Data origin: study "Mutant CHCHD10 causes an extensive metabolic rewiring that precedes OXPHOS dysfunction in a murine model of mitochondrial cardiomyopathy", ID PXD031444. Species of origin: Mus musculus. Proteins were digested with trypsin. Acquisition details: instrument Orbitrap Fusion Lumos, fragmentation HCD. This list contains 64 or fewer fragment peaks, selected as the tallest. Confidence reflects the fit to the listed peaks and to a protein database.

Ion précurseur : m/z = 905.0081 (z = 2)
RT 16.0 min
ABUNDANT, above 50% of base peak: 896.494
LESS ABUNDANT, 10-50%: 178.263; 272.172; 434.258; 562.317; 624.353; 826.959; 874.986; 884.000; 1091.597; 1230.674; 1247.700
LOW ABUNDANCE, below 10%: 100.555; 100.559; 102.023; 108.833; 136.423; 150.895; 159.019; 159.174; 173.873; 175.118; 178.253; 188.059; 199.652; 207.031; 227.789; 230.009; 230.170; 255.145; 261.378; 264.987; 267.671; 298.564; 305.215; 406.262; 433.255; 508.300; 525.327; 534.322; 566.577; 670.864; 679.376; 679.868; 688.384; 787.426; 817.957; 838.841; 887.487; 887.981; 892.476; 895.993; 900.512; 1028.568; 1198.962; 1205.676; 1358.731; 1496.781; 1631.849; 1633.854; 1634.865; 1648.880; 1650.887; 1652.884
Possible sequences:
1. [TMTpro]-EQPQLQQQPRPR (near certain)
Modifications: a TMTpro tag on the N-terminus | Formula: C71[13C]7H130N24[15N]2O23 | Calculated mass: 1807.9978 Da | Error: +2.1 ppm | Intensity explained: 50% | Backbone bonds with an ion: 8 of 11 | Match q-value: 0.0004 | Protein: Hydroxysteroid dehydrogenase-like protein 2 (Hsdl2, Q2TPA8) | Species: Mus musculus | Order taken from the database: P3-Q4, P9-R10
Peak annotations:
m/z 896.494: parent-NH3++
m/z 434.258: b1+
m/z 562.317: b2+
m/z 1230.674: y10-NH3+
m/z 1247.700: y10+
m/z 272.172: y2+
m/z 624.353: y10++
m/z 688.384: y11++
m/z 525.327: y4+
m/z 406.262: a1+
m/z 679.868: y11-NH3++
m/z 175.118: y1+
m/z 787.426: b4+
m/z 1028.568: b6+
m/z 1358.731: y11-NH3+
m/z 534.322: a2+
m/z 900.512: b5+
m/z 508.300: y4-NH3+
m/z 895.993: parent-H2O++
m/z 892.476: y7-NH3+
m/z 817.957: b11++
m/z 305.215: cleaved tag
m/z 255.145: y2-NH3+